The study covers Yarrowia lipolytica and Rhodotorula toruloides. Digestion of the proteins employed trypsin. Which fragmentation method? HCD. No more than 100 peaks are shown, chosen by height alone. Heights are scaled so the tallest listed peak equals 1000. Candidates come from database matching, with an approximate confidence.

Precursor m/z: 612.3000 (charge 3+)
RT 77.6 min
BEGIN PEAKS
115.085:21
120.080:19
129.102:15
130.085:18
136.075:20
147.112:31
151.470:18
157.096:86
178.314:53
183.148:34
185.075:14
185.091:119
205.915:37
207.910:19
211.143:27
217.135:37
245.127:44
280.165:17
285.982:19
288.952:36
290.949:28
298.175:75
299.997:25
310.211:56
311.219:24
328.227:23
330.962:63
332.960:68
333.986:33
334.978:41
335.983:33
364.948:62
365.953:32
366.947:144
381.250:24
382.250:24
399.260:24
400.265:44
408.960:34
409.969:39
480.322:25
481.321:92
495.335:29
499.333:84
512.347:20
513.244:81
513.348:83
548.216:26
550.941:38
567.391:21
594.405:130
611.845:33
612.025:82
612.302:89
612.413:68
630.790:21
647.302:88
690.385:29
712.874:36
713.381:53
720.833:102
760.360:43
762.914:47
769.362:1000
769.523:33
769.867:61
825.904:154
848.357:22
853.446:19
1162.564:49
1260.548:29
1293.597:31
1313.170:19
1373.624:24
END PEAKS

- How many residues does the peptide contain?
  It contains 16 residues.

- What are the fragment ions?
  120.08 [imm(F)] | 129.10 [y1-H2O+] | 130.09 [y1-NH3+] | 136.08 [imm(Y)] | 147.11 [y1+] | 157.10 [a2+] | 183.15 [internal PL-CO] | 185.09 [b2+] | 211.14 [internal PL] | 217.14 [internal PF-CO] | 245.13 [internal PF] | 280.17 [b3-H2O+] | 298.18 [b3+] | 513.24 [y13+++] | 548.22 [internal PFMGD] | 550.94 [y14+++] | 612.30 [precursor+++] | 647.30 [y11++] | 690.39 [y6+] | 720.83 [y12++] | 760.36 [y13-H2O++] | 769.36 [y13++] | 769.87 [y13++ 13C] | 825.90 [y14++] | 853.45 [y7+] | 1162.56 [y10+] | 1293.60 [y11+]

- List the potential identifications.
  SPLPFMGDHYLVEAMK
Probability correct: 99%